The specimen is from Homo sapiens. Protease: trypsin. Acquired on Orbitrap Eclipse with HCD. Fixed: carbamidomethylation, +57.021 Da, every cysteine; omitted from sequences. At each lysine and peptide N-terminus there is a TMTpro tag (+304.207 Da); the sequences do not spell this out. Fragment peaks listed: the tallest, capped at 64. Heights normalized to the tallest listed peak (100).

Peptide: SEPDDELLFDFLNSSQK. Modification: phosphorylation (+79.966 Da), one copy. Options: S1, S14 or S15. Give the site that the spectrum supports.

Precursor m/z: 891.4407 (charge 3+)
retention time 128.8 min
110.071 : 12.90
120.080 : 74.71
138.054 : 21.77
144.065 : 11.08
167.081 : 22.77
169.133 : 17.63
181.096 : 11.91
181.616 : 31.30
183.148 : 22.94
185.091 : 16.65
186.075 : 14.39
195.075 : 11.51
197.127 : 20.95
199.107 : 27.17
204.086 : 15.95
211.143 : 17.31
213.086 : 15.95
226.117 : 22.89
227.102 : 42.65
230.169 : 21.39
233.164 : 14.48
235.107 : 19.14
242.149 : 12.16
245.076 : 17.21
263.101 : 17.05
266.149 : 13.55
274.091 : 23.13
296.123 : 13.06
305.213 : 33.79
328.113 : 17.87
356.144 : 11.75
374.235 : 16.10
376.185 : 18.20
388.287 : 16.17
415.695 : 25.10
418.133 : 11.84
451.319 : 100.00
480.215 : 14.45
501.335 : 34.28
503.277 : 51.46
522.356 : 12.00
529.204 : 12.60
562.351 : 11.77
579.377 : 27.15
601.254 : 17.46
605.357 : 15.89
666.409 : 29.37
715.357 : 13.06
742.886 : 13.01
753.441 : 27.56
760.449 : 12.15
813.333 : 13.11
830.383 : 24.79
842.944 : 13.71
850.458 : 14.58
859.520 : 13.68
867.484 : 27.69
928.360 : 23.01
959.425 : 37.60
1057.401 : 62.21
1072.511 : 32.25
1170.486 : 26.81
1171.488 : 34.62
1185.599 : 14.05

site: S1 | peptide: S(ph)EPDDELLFDFLNSSQK. A modification at S1 accounts for y4 at 753.441, y5 at 867.484 and b6 at 1057.401, whereas one at S14 does not. The evidence from y3 at 666.409, y5 at 867.484 and b6 at 1057.401 fits S1 and not S15.

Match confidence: near certain, 99%
Labelled peaks: y1 at 451.319 | y2 at 579.377 | y3 at 666.409 | y4 at 753.441 | y5 at 867.484 | b2 at 601.254 | b4 at 813.333 | b5 at 928.360 | b6 at 1057.401 | b7 at 1170.486 | y2-NH3 at 562.351 | y5-NH3 at 850.458 | b2-H3PO4 at 503.277 | b4-H3PO4 at 715.357 | b5-H3PO4 at 830.383 | b6-H3PO4 at 959.425 | b7-H3PO4 at 1072.511 | b8-H3PO4 at 1185.599 | PD-CO internal at 185.091 | EP-CO internal at 199.107 | PD internal at 213.086 | EP internal at 227.102 | FD-CO internal at 235.107 | DE internal at 245.076 | FD internal at 263.101 | PDD internal at 328.113 | LFD internal at 376.185 | immonium F at 120.080 | cleaved tag at 305.213 | b7 13C at 1171.488